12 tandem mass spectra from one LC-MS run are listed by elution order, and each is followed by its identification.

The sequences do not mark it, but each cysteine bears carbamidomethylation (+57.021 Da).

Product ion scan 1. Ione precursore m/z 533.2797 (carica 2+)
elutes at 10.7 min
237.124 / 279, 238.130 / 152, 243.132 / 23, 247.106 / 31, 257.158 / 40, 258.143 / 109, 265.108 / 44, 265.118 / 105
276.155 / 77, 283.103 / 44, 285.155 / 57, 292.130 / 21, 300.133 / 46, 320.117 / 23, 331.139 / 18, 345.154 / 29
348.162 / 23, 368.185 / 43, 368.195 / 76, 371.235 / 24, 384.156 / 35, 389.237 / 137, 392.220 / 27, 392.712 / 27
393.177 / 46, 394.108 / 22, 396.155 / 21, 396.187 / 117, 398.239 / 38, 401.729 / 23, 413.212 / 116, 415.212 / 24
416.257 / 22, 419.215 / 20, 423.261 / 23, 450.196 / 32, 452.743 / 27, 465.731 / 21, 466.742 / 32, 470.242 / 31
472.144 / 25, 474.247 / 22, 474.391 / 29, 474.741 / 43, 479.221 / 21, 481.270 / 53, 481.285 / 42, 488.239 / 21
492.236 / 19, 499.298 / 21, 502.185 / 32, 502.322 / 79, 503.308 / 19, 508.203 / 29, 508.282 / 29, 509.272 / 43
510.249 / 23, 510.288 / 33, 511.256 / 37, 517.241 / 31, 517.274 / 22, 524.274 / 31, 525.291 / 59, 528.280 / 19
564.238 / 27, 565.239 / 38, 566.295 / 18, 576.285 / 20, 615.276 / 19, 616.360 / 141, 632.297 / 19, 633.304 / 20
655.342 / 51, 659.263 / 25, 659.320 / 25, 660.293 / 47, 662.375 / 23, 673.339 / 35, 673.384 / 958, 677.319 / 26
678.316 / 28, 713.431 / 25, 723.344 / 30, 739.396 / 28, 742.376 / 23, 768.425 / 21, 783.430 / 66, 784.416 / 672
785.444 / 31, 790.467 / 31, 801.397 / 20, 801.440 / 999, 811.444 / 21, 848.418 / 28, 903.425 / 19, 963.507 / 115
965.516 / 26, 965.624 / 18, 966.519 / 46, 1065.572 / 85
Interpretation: TYQGNIIEK [confident]
Modified residues: none
Chemical formula: C47H76N12O16
Calculated mass: 1064.5502 Da
Share of listed intensity explained: 63%
Bonds covered: 6 of 8
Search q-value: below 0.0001
Protein's organism: Akkermansia muciniphila
What each peak is: 237.124 (a2), 243.132 (int(IE)), 247.106 (b2-H2O), 258.143 (y2-H2O), 265.118 (b2), 276.155 (y2), 285.155 (int(GNI)), 292.130 (int(YQ)), 389.237 (y3), 392.220 (y7-H2O(2+)), 392.712 (y7-NH3(2+)), 393.177 (b3), 398.239 (int(GNII)), 413.212 (int(QGNI)), 450.196 (b4), 474.247 (y8-NH3(2+)), 502.322 (y4), 524.274 (precursor-H2O(2+)), 564.238 (b5), 616.360 (y5), 659.320 (b6-H2O), 660.293 (b6-NH3), 673.384 (y6), 677.319 (b6), 783.430 (y7-H2O), 784.416 (y7-NH3), 801.440 (y7)

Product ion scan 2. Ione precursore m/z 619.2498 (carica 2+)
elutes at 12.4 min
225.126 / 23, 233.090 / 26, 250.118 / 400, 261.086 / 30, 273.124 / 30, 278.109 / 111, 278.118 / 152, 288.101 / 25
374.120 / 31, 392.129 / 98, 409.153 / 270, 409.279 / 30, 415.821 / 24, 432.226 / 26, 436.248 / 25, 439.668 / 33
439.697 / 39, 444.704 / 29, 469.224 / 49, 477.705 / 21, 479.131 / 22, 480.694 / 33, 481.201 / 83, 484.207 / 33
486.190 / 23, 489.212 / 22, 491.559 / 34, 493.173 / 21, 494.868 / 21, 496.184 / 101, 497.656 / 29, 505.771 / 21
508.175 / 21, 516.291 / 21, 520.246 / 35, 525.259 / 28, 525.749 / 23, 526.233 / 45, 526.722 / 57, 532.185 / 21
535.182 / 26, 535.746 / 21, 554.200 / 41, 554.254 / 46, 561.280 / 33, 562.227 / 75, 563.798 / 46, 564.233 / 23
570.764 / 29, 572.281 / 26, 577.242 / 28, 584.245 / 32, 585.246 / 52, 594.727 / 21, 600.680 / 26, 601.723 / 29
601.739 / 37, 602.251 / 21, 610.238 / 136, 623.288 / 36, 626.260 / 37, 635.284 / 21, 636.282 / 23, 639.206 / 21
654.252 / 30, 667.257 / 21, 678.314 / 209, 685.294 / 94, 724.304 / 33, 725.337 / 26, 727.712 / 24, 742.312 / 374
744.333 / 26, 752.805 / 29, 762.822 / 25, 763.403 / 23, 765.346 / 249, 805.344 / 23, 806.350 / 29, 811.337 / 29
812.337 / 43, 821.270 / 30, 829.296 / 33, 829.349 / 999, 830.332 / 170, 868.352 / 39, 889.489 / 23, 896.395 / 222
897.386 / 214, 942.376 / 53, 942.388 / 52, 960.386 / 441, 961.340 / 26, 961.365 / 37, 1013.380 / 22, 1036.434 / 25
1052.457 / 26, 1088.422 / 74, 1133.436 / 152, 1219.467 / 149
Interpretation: NYMSGTDFM[+15.9949]R [confident]
Modified residues: oxidation on M9
Chemical formula: C51H76N14O18S2
Calculated mass: 1236.4903 Da
Share of listed intensity explained: 58%
Bonds covered: 7 of 9
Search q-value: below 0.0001
Protein's organism: Akkermansia muciniphila
What each peak is: 250.118 (a2), 261.086 (b2-NH3), 278.109 (b2), 392.129 (b3-NH3), 409.153 (b3), 469.224 (y3), 480.694 (y8(2+)), 496.184 (b4), 520.246 (y4-CH4SO), 562.227 (y9(2+)), 584.245 (y4), 610.238 (precursor-H2O(2+)), 626.260 (a6), 654.252 (b6), 678.314 (y6-CH4SO), 685.294 (y5), 724.304 (y6-H2O), 742.312 (y6), 765.346 (y7-CH4SO), 811.337 (y7-H2O), 829.349 (y7), 896.395 (y8-CH4SO), 942.376 (y8-H2O), 960.386 (y8)

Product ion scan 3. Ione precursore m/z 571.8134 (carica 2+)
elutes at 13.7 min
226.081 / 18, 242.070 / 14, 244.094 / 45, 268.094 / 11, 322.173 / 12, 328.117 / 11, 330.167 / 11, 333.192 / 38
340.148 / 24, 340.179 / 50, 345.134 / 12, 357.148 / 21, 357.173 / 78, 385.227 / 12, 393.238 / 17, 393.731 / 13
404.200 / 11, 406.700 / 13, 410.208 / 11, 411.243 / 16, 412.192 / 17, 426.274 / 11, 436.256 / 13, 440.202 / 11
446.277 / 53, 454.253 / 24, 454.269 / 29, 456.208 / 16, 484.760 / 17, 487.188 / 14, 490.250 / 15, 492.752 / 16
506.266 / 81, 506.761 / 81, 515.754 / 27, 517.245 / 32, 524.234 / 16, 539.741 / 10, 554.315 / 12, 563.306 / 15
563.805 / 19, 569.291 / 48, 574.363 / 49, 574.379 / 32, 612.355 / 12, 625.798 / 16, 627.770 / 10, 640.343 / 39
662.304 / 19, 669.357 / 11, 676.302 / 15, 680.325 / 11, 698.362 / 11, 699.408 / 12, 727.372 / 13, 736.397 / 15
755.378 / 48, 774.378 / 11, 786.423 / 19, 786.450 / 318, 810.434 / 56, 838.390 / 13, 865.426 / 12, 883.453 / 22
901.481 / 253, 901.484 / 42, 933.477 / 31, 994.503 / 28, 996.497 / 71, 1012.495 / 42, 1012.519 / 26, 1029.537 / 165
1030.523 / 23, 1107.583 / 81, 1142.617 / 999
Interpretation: LQDPDKLWK [confident]
Modified residues: none
Chemical formula: C53H83N13O15
Calculated mass: 1141.6132 Da
Share of listed intensity explained: 72%
Bonds covered: 7 of 8
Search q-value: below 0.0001
Protein's organism: Akkermansia muciniphila
What each peak is: 244.094 (int(QD)), 333.192 (y2), 340.148 (b3-NH3), 340.179 (b6-H2O(2+)), 357.173 (b3), 393.731 (y6(2+)), 446.277 (y3), 454.269 (int(PDKL)), 456.208 (int(DPDK)), 490.250 (b8-NH3(2+)), 506.266 (y8-H2O(2+)), 506.761 (y8-NH3(2+)), 563.306 (precursor-NH3(2+)), 563.805 (precursor-NH3(2+) M+1), 574.363 (y4), 640.343 (int(PDKLW)), 680.325 (b6-NH3), 786.450 (y6), 810.434 (b7), 883.453 (y7-H2O), 901.481 (y7), 996.497 (b8), 1012.519 (y8-NH3), 1029.537 (y8), 1142.617 (precursor)

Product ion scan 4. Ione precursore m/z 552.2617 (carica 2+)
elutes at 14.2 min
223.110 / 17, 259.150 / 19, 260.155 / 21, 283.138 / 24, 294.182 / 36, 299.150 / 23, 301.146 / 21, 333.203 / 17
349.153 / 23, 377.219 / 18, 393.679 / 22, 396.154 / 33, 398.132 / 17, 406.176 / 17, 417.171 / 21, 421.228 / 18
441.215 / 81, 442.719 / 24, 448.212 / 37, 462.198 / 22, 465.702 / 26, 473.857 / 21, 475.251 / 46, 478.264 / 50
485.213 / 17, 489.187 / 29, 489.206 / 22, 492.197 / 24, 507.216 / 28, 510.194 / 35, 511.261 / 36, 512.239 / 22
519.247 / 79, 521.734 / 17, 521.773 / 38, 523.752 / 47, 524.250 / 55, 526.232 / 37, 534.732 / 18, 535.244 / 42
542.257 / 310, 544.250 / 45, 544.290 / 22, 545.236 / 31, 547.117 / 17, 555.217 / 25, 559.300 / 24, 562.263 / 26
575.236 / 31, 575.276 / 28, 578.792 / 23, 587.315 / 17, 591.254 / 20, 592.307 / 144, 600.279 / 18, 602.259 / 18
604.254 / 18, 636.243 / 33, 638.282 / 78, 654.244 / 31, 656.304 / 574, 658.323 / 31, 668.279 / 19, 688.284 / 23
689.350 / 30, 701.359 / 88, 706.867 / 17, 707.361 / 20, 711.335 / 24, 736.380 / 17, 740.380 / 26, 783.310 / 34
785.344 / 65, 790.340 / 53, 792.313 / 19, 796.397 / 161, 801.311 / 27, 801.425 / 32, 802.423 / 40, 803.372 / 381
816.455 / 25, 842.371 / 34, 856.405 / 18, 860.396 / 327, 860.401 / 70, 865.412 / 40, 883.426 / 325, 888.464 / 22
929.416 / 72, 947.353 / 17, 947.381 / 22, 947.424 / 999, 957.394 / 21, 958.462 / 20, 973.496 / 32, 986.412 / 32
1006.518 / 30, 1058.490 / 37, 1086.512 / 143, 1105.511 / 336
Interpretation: GVSGFNTM[+15.9949]FK [confident]
Modified residues: oxidation on M8
Chemical formula: C49H74N12O15S
Calculated mass: 1102.5117 Da
Share of listed intensity explained: 60%
Bonds covered: 8 of 9
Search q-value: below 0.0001
Protein's organism: Akkermansia muciniphila
What each peak is: 283.138 (b4-H2O), 294.182 (y2), 301.146 (b4), 377.219 (y3-CH4SO), 393.679 (y6-NH3(2+)), 396.154 (int(TM[+15.9949]F)), 441.215 (y3), 448.212 (b5), 465.702 (y8-NH3(2+)), 478.264 (y4-CH4SO), 523.752 (y9(2+)), 524.250 (y4-H2O), 542.257 (y4), 544.250 (b6-H2O), 545.236 (b6-NH3), 562.263 (b6), 592.307 (y5-CH4SO), 656.304 (y5), 796.397 (y7-CH4SO), 803.372 (y6), 842.371 (y7-H2O), 860.396 (y7), 883.426 (y8-CH4SO), 929.416 (y8-H2O), 947.424 (y8)

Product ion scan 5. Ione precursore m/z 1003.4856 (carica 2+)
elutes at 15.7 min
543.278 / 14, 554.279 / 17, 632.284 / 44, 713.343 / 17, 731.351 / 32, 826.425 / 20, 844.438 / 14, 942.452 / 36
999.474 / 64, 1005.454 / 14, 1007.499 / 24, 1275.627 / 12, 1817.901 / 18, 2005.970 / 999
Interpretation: TSQSLDVLYGPYQHQNR [probable]
Modified residues: none
Chemical formula: C87H132N26O29
Calculated mass: 2004.9654 Da
Share of listed intensity explained: 98%
Bonds covered: 7 of 16
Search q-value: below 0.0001
Protein's organism: Akkermansia muciniphila
What each peak is: 554.279 (y4), 632.284 (b6), 713.343 (b7-H2O), 731.351 (b7), 826.425 (b8-H2O), 844.438 (b8), 942.452 (y7), 999.474 (y8), 1007.499 (b9), 1275.627 (y10), 1817.901 (y15), 2005.970 (precursor)

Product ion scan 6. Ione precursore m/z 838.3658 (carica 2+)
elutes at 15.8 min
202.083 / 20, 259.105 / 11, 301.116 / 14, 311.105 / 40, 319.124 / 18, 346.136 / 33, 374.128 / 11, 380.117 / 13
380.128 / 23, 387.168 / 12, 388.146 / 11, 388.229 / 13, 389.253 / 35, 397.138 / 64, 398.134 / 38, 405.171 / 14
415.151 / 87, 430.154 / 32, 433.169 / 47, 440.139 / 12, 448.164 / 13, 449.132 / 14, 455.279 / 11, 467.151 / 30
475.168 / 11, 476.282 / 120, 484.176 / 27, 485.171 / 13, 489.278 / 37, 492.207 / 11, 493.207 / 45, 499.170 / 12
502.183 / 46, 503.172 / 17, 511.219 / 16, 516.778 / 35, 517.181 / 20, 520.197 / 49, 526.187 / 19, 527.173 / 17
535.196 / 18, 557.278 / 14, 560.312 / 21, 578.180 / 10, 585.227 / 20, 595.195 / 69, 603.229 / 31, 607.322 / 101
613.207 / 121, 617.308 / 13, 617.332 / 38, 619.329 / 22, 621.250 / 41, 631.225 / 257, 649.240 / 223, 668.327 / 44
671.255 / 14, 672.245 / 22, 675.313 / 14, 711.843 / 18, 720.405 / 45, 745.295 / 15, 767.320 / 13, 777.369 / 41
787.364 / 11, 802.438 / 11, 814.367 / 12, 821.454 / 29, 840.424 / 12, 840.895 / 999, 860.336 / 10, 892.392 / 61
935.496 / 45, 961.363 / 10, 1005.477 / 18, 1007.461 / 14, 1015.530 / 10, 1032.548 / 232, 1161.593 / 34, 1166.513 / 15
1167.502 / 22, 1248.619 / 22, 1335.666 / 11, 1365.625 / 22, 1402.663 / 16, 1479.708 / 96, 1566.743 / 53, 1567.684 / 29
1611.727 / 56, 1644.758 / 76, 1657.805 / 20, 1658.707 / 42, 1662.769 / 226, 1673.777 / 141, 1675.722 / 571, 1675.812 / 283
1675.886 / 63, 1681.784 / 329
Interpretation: M[+15.9949]YSLCLDCGATNVR [probable]
Modified residues: oxidation on M1
Chemical formula: C67H110N20O24S3
Calculated mass: 1674.7164 Da
Share of listed intensity explained: 17%
Bonds covered: 10 of 13
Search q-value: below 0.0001
Protein's organism: Akkermansia muciniphila
What each peak is: 311.105 (b2), 380.128 (b3-H2O), 388.229 (y3), 398.134 (b3), 489.278 (y4), 493.207 (b4-H2O), 511.219 (b4), 560.312 (y5), 617.332 (y6), 671.255 (b5), 777.369 (y7), 892.392 (y8), 1005.477 (y9), 1365.625 (y12), 1675.722 (precursor)

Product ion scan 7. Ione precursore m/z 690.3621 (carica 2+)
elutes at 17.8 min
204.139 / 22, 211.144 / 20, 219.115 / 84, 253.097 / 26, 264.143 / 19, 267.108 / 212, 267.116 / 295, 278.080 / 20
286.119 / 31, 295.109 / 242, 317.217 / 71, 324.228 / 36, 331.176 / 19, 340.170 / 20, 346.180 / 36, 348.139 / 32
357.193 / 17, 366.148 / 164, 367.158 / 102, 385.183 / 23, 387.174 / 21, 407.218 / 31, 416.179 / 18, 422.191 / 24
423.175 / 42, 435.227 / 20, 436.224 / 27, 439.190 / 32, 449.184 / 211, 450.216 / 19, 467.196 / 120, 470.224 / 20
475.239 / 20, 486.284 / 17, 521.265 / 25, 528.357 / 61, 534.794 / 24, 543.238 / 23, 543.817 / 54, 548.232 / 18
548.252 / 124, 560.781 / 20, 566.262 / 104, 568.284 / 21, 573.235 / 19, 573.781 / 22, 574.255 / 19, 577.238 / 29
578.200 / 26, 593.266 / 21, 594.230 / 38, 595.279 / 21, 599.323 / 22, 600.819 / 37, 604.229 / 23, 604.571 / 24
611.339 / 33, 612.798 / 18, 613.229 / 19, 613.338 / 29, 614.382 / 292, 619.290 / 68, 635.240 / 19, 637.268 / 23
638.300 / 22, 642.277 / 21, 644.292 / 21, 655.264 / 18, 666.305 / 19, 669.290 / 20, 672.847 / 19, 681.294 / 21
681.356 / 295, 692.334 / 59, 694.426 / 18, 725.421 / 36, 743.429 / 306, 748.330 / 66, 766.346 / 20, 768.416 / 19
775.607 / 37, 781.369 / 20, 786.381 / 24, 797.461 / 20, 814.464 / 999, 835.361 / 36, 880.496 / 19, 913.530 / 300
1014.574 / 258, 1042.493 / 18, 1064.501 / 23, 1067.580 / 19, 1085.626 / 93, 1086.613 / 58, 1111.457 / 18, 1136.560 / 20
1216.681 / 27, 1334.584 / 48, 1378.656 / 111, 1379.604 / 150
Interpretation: YMATVAESPLLGK [confident]
Modified residues: none
Chemical formula: C62H102N14O19S
Calculated mass: 1378.7166 Da
Share of listed intensity explained: 64%
Bonds covered: 8 of 12
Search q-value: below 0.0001
Protein's organism: Akkermansia muciniphila
What each peak is: 211.144 (int(PL)), 267.116 (a2), 295.109 (b2), 317.217 (y3), 324.228 (int(PLL)), 348.139 (b3-H2O), 366.148 (b3), 449.184 (b4-H2O), 467.196 (b4), 534.794 (y11-NH3(2+)), 548.252 (b5-H2O), 566.262 (b5), 614.382 (y6), 619.290 (b6-H2O), 681.356 (precursor-H2O(2+)), 725.421 (y7-H2O), 743.429 (y7), 748.330 (b7-H2O), 766.346 (b7), 814.464 (y8), 835.361 (b8-H2O), 913.530 (y9), 1014.574 (y10), 1085.626 (y11), 1216.681 (y12)

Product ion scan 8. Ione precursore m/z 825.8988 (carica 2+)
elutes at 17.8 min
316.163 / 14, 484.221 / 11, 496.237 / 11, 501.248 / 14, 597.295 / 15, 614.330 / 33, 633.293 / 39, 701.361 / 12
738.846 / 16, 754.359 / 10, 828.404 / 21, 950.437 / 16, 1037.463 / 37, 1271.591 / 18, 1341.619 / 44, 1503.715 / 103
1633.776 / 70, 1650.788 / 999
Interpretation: FPAANISSVMHDAYK [confident]
Modified residues: none
Chemical formula: C74H111N19O22S
Calculated mass: 1649.7872 Da
Share of listed intensity explained: 91%
Bonds covered: 8 of 14
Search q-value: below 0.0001
Protein's organism: Akkermansia muciniphila
What each peak is: 316.163 (b3), 484.221 (b5-NH3), 496.237 (y4), 501.248 (b5), 597.295 (b6-NH3), 614.330 (b6), 633.293 (y5), 701.361 (b7), 950.437 (y8), 1037.463 (y9), 1341.619 (b13), 1503.715 (y14), 1650.788 (precursor)

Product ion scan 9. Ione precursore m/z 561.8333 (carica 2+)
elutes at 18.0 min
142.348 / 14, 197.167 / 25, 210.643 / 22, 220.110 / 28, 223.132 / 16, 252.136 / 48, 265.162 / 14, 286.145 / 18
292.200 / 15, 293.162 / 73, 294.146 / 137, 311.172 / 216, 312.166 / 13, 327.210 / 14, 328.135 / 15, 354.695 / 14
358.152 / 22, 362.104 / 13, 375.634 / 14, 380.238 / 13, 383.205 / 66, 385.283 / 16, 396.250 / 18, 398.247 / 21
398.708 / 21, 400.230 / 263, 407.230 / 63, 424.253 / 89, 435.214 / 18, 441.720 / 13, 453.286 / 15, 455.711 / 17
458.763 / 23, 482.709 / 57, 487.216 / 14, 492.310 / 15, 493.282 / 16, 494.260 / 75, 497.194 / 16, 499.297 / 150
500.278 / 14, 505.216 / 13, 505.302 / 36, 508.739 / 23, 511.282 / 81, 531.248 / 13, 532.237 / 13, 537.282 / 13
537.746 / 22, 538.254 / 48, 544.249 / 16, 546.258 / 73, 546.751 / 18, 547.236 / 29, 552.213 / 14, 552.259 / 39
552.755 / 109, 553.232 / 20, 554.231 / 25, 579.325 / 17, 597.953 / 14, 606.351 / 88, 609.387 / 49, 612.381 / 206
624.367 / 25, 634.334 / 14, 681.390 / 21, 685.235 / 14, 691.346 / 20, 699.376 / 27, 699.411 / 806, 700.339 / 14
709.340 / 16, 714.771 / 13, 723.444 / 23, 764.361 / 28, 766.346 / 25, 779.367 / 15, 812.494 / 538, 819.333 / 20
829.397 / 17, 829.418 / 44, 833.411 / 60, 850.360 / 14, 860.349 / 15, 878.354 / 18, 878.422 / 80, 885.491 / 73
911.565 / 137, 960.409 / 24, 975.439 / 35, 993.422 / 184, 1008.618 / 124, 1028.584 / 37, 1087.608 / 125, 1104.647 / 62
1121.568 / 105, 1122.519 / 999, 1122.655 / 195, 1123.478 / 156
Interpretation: NPVLSLVPQR [confident]
Modified residues: none
Chemical formula: C50H87N15O14
Calculated mass: 1121.6557 Da
Share of listed intensity explained: 49%
Bonds covered: 7 of 9
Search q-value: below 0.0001
Protein's organism: Akkermansia muciniphila
What each peak is: 293.162 (b3-H2O), 294.146 (b3-NH3), 311.172 (b3), 383.205 (y3-NH3), 400.230 (y3), 407.230 (b4-NH3), 424.253 (b4), 493.282 (b5-H2O), 494.260 (b5-NH3), 499.297 (y4), 511.282 (b5), 606.351 (b6-H2O), 612.381 (y5), 624.367 (b6), 699.411 (y6), 723.444 (b7), 812.494 (y7), 911.565 (y8), 1008.618 (y9), 1122.655 (precursor)

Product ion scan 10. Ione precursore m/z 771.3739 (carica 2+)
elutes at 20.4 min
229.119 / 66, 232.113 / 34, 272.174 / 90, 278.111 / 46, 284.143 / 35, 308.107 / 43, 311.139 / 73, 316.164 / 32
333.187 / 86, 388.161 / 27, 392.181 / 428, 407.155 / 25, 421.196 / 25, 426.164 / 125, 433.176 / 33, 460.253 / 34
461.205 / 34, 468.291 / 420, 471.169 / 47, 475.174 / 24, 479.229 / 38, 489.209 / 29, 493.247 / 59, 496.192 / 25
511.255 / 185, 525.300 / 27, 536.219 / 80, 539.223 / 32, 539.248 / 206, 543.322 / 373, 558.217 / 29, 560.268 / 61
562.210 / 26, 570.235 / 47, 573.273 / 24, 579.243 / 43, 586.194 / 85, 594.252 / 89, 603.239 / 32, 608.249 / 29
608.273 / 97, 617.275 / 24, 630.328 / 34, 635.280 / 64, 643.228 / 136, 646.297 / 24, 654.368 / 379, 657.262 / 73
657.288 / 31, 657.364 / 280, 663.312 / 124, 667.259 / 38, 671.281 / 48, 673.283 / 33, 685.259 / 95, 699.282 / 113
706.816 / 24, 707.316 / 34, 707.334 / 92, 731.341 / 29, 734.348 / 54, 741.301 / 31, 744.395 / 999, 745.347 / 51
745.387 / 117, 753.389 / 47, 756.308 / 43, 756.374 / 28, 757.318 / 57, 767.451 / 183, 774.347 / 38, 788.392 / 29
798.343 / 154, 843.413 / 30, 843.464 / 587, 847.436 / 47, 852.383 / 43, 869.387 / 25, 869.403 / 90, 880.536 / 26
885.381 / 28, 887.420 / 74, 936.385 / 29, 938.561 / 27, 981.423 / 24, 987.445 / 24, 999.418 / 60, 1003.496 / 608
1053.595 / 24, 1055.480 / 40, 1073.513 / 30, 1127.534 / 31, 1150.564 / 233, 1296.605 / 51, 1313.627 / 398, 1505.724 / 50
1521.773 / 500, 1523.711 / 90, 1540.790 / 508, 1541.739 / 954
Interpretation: IDYFCVSNPLASR [confident]
Modified residues: only the fixed ones
Chemical formula: C68H104N18O21S
Calculated mass: 1540.7344 Da
Share of listed intensity explained: 56%
Bonds covered: 8 of 12
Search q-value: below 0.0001
Protein's organism: Akkermansia muciniphila
What each peak is: 229.119 (b2), 308.107 (int(FC)), 311.139 (int(YF)), 316.164 (y3-NH3), 333.187 (y3), 392.181 (b3), 426.164 (int(DYF)), 471.169 (int(YFC)), 493.247 (y9-H2O(2+)), 511.255 (a4), 539.248 (b4), 543.322 (y5), 570.235 (int(YFCV)), 586.194 (int(DYFC)), 657.364 (y6), 671.281 (a5), 699.282 (b5), 744.395 (y7), 798.343 (b6), 843.464 (y8), 885.381 (b7), 981.423 (b8-H2O), 999.418 (b8), 1003.496 (y9), 1150.564 (y10), 1296.605 (y11-NH3), 1313.627 (y11), 1541.739 (precursor)
Probably co-isolated: YNEATLLAAMEGAGK (2+), giving 278.111 (b2), 407.155 (b3), 579.243 (b5), 663.312 (y7), 734.348 (y8), 847.436 (y9)

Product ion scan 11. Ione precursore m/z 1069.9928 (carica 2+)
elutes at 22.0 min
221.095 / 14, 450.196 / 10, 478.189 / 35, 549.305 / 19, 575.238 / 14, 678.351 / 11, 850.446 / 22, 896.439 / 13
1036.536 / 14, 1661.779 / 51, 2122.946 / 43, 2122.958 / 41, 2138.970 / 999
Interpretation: YGEQPDLDWNAATEFINR [probable]
Modified residues: none
Chemical formula: C95H135N25O32
Calculated mass: 2137.9705 Da
Share of listed intensity explained: 91%
Bonds covered: 6 of 17
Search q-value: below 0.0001
Protein's organism: Akkermansia muciniphila
What each peak is: 221.095 (b2), 450.196 (a4), 478.189 (b4), 549.305 (y4), 575.238 (b5), 678.351 (y5), 850.446 (y7), 1661.779 (y14), 2138.970 (precursor)

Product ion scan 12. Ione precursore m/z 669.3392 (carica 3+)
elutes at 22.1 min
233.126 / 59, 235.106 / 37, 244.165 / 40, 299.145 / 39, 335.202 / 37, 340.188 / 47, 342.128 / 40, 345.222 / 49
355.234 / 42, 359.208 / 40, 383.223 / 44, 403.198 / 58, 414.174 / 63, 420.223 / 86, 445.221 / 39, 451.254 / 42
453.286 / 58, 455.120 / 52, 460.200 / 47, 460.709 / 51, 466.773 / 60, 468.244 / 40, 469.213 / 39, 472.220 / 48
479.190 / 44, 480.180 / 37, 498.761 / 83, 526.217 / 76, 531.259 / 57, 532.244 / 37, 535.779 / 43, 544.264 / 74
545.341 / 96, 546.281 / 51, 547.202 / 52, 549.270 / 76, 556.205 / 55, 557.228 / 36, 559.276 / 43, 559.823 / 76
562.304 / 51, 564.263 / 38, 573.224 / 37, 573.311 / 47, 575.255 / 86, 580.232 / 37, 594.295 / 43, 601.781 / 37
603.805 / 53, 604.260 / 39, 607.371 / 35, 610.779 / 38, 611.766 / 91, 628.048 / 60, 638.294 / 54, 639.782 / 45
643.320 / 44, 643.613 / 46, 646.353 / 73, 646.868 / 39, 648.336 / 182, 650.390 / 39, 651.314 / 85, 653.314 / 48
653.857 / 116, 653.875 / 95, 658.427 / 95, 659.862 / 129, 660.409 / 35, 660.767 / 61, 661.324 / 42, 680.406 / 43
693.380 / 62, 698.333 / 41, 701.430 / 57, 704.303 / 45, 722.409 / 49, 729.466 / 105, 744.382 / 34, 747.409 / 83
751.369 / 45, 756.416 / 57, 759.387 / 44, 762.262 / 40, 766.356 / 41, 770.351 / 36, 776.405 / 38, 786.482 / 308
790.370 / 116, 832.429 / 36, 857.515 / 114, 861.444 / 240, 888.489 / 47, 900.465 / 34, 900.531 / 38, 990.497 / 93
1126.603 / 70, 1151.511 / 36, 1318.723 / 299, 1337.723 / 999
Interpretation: HDPETPLEETAGALVTAVR [probable]
Modified residues: none
Chemical formula: C86H140N24O31
Calculated mass: 2005.0116 Da
Share of listed intensity explained: 15%
Bonds covered: 9 of 18
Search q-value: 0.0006
Protein's organism: Akkermansia muciniphila
What each peak is: 345.222 (y3), 479.190 (b4), 545.341 (y5), 575.255 (b10(2+)), 580.232 (b5), 601.781 (b11-H2O(2+)), 610.779 (b11(2+)), 658.427 (y6), 729.466 (y7), 786.482 (y8), 790.370 (b7), 857.515 (y9)

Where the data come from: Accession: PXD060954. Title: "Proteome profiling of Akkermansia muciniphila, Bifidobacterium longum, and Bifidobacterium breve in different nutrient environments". The sample derives from Akkermansia muciniphila ATCC BAA-835. Cell pellets lysed in 8 M urea, reduced, FASP alkylation and trypsin digestion, C18 ZipTip desalting; nanoElute C18 (25 cm Aurora) separation on a timsTOF Pro in positive DDA-PASEF mode; spectral counting (NSAF) quantification. The sample: strain: ATCC BAA-835; treatment: monoculture; medium: BHI base medium; material: cell pellet; time: 24 h. The sample was digested using trypsin. Run on timsTOF Pro.